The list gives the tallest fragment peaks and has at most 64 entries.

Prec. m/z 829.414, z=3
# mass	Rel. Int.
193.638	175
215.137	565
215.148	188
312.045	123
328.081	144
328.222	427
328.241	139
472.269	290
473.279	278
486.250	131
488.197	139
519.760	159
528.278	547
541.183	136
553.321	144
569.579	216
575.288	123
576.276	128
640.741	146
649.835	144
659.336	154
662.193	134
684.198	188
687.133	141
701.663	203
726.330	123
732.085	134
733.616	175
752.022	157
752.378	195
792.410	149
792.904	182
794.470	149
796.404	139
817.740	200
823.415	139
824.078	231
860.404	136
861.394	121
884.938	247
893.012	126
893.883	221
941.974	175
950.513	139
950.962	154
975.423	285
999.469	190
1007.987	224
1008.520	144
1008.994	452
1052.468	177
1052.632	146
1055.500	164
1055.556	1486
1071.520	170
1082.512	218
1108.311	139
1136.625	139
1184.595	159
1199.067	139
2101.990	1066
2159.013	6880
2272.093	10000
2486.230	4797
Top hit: TLIGSDDTTGLDLEPVQRPSKDE, 90%
PTMs: none
Molecular formula: C104H172N28O42
Monoisotopic mass: 2485.2184 Da
Intensity explained: 76%
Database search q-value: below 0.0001
Protein match: GTP cyclohydrolase 1 (folE, Q9AAY3)
Species: Caulobacter vibrioides
Residues the ladder does not order: T1-L2, D6-L13, P15-E23
Fragment annotation:
mz,ion
215.137,b2
328.222,b3
472.269,b5
519.760,y9-NH3++
528.278,y9++
823.415,parent-H2O+++
999.469,y18-NH3++
1007.987,y18++
1055.556,y9
1184.595,y10
2101.990,y19
2159.013,y20
2272.093,y21
2486.230,parent

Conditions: Biological source: Caulobacter vibrioides NA1000. Experimental condition: strain: NA1000; medium: PYE. Digestion of the proteins employed trypsin. Instrument of acquisition: timsTOF Pro.